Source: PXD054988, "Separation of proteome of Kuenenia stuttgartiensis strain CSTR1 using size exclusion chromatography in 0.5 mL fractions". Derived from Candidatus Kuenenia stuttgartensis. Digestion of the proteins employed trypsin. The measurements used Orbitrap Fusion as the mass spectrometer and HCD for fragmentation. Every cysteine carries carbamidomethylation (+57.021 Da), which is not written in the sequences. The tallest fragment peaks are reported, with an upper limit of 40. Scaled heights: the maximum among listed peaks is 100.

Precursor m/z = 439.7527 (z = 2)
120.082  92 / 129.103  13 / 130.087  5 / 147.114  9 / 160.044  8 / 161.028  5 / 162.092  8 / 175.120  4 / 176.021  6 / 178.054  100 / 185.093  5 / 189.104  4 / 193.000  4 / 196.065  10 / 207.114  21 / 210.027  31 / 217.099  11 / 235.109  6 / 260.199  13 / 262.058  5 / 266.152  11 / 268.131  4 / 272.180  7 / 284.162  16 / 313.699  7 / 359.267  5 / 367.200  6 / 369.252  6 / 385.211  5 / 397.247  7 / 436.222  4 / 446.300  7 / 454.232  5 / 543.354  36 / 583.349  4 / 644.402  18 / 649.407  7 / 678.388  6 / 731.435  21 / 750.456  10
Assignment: FSTPSVIK (prob. 99%)
PTMs: none
Molecular formula: C41H67N9O12
Theoretical neutral mass: 877.4909 Da
Mass error: -0.1 ppm
Backbone bonds with an ion: 7 of 7
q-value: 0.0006
Measured neutral mass: 877.491 Da
Stretches of unproven order: none
Marked peaks: 147.11 (y1+), 260.20 (y2+), 359.27 (y3+), 446.30 (y4+), 543.35 (y5+), 272.18 (y5++), 644.40 (y6+), 731.44 (y7+), 235.11 (b2+), 129.10 (y1-H2O+), 130.09 (y1-NH3+), 313.70 (y6-H2O++), 217.10 (b2-H2O+), 207.11 (a2+), 185.09 (internal PS), 266.15 (internal PSV-H2O), 284.16 (internal PSV), 385.21 (internal TPSV), 397.25 (internal PSVI), 120.08 (immonium F)